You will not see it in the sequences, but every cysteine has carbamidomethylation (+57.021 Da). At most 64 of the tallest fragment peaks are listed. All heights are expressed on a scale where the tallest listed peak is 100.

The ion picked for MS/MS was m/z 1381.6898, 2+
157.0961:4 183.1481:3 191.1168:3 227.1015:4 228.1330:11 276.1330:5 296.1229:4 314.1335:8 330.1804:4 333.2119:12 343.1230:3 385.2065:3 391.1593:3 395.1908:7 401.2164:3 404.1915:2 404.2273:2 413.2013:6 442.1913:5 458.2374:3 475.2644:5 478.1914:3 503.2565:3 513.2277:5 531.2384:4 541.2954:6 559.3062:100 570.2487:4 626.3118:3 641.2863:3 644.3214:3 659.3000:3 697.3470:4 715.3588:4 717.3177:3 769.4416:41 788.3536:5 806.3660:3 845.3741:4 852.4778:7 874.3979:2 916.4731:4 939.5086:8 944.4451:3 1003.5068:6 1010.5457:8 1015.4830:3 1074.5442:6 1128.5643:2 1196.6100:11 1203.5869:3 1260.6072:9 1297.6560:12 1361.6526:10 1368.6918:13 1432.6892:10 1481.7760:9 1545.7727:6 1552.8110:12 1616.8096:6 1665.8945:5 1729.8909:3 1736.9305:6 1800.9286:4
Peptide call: GVAFGADSGTVALALATGEASM[Oxidation]PIPESVK [0.98]
Chemical formula: C120H196N30O42S
Calculated monoisotopic mass: 2761.3844 Da
Explained intensity: 81%
Cleavages seen: 17 of 28
From protein: Aconitase (Fjoh_1951, A5FII7)
Location: 542-570
Taxon: Flavobacterium johnsoniae
Observed mass: 2761.365 Da
Residues whose order the peaks leave open: G1-V2, F4-A6, D7-V11, P23-I24, P25-E26, S27-K29
Peaks accounted for:
157.0961 4 b2
183.1481 3 ?
191.1168 3 ?
227.1015 4 PE internal
228.1330 11 b3
276.1330 5 AFG internal
296.1229 4 PES-H2O internal
314.1335 8 PES internal
330.1804 4 ?
333.2119 12 y3
343.1230 3 ?
385.2065 3 ?
391.1593 3 FGAD internal
395.1908 7 ?
401.2164 3 ?
404.1915 2 ?
404.2273 2 ?
413.2013 6 PESV internal
442.1913 5 ?
458.2374 3 ?
475.2644 5 a6
478.1914 3 ?
503.2565 3 b6
513.2277 5 ?
531.2384 4 ?
541.2954 6 y5-H2O
559.3062 100 y5
570.2487 4 ?
626.3118 3 ?
641.2863 3 ?
644.3214 3 ?
659.3000 3 ?
697.3470 4 ?
715.3588 4 ?
717.3177 3 ?
769.4416 41 y7
788.3536 5 ?
806.3660 3 ?
845.3741 4 b10-H2O
852.4778 7 y8-CH4SO
874.3979 2 ?
916.4731 4 y8
939.5086 8 y9-CH4SO
944.4451 3 b11-H2O
1003.5068 6 y9
1010.5457 8 y10-CH4SO
1015.4830 3 b12-H2O
1074.5442 6 y10
1128.5643 2 b13-H2O
1196.6100 11 y12-CH4SO
1203.5869 3 y11
1260.6072 9 y12
1297.6560 12 y13-CH4SO
1361.6526 10 y13
1368.6918 13 y14-CH4SO
1432.6892 10 y14
1481.7760 9 y15-CH4SO
1545.7727 6 y15
1552.8110 12 y16-CH4SO
1616.8096 6 y16
1665.8945 5 y17-CH4SO
1729.8909 3 y17
1736.9305 6 y18-CH4SO
1800.9286 4 y18

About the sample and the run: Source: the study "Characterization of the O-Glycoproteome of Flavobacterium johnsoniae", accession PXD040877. Taxonomy: Flavobacterium johnsoniae UW101. Sample conditions: strain: UW101; material: soluble fraction; extract: SDS-PAGE gel bands, trypsin digest. Digest: trypsin. Instrument = Orbitrap Fusion Lumos.